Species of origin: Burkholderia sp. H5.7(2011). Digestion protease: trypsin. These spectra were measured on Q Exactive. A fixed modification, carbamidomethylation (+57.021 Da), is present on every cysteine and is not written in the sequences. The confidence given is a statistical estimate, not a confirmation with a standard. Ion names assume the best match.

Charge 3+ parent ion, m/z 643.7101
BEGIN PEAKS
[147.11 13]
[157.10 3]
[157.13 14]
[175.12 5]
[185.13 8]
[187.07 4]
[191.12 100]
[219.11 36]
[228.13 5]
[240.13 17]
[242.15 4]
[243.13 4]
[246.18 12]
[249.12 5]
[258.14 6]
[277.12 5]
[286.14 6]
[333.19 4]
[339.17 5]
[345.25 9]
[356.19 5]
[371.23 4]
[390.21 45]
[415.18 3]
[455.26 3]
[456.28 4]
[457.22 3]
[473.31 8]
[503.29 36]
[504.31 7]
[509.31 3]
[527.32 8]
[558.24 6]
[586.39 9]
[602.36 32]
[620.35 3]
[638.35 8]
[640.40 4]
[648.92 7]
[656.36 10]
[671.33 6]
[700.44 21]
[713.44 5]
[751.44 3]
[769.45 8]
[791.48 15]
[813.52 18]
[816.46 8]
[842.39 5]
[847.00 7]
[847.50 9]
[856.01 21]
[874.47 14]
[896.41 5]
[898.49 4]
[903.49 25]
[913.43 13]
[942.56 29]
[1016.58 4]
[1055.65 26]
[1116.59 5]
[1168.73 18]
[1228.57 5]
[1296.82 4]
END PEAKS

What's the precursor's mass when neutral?
1928.108 Da, i.e. (m/z − 1.00728) × 3.

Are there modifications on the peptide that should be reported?
No reportable modification.

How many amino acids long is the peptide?
Residues: 17.

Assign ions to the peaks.
y1 (147.11), GV internal (157.10), EG internal (187.07), a2 (191.12), b2 (219.11), LN internal (228.13), EK-H2O internal (240.13), LQ internal (242.15), IE internal (243.13), y2 (246.18), FE-CO internal (249.12), EK internal (258.14), FE internal (277.12), EGV internal (286.14), y3 (345.25), NLQ internal (356.19), EKL internal (371.23), EGVE internal (415.18), NLQV internal (455.26), y4-NH3 (456.28), y4 (473.31), y5 (586.39), y11-NH3++ (640.40), y11++ (648.92), y6 (700.44), y12++ (713.44), y14++ (791.48), y7 (813.52), y15-H2O++ (847.00), y15-NH3++ (847.50), y15++ (856.01), b8 (874.47), y8 (942.56), y9 (1055.65), b10 (1116.59), y10 (1168.73), y11 (1296.82)

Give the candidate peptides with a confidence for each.
#1 AFEGVEKLIELNLQVVK (99%)

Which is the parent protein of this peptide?
Phasin (PHA-granule associated protein) (VL15_23155, A0A0J5WHF0, Burkholderia cepacia), residues 27 to 43; it is shared, with other genes numbering 4.

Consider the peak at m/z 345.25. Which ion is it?
The signal at m/z 345.25 is annotated y3: the last 3 residues (VVK), charge 1+.

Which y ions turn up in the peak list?
y1, y2, y3, y4, y5, y6, y7, y8, y9, y10, y11, y12, y14 and y15.

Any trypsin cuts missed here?
Missed sites: 1, after K7.